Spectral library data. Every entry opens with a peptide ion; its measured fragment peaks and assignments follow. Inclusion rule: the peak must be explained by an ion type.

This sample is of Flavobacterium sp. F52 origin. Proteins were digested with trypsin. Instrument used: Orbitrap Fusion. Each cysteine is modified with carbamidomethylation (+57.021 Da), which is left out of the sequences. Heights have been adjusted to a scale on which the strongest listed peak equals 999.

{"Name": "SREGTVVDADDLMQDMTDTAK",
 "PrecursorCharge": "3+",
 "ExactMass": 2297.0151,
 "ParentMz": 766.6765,
 "mz": [417.124, 422.707, 434.226, 455.200, 520.720, 535.271, 573.253, 620.790, 629.796, 630.308, 666.309, 686.307, 695.319, 729.387, 761.008, 781.336, 816.865, 844.413, 909.394, 915.450, 990.412, 1040.435, 1145.498, 1258.582],
 "intensity": [151, 222, 115, 184, 439, 238, 576, 171, 876, 790, 301, 114, 190, 445, 219, 999, 137, 236, 944, 175, 138, 665, 312, 122],
 "ann": ["DADD internal", "b8++", "y4+", "y8++", "y9++", "y5+", "b11++", "b12-H2O++", "b12++", "b6+", "y6+", "b13-H2O++", "b13++", "b7+", "precursor-NH3+++", "y7+", "b15++", "b8+", "y8+", "b9+", "b18++", "y9+", "b11+", "b12+"]}
Match probability: 0.99

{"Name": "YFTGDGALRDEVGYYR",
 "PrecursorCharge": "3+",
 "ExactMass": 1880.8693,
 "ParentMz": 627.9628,
 "mz": [283.145, 311.140, 412.183, 524.585, 529.255, 558.264, 585.795, 621.314, 621.956, 622.292, 649.826, 657.335, 707.340, 735.850, 777.368, 786.374, 850.901, 859.908, 860.408, 901.406],
 "intensity": [193, 76, 17, 16, 13, 27, 27, 19, 135, 192, 151, 27, 59, 272, 48, 999, 58, 211, 249, 10],
 "ann": ["a2+", "b2+", "b3+", "y14+++", "y8++", "y4+", "y9++", "y10++", "precursor-H2O+++", "precursor-NH3+++", "y11++", "y5+", "y12++", "y13++", "y14-H2O++", "y6+", "y15-H2O++", "y15++", "y15++ 13C", "y7+"]}
Match probability: 0.99

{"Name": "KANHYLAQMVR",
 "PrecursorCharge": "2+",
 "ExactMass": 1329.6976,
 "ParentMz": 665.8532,
 "mz": [434.222, 451.239, 509.265, 566.288, 601.800, 604.323, 614.300, 656.847, 657.339, 717.401, 798.423, 880.470, 1017.531],
 "intensity": [136, 431, 280, 520, 248, 413, 321, 389, 999, 474, 159, 733, 134],
 "ann": ["b4-NH3+", "b4+", "y8++", "y9++", "y10++", "y5+", "b5+", "precursor-H2O++", "precursor-NH3++", "y6+", "b7+", "y7+", "y8+"]}
Match probability: 0.99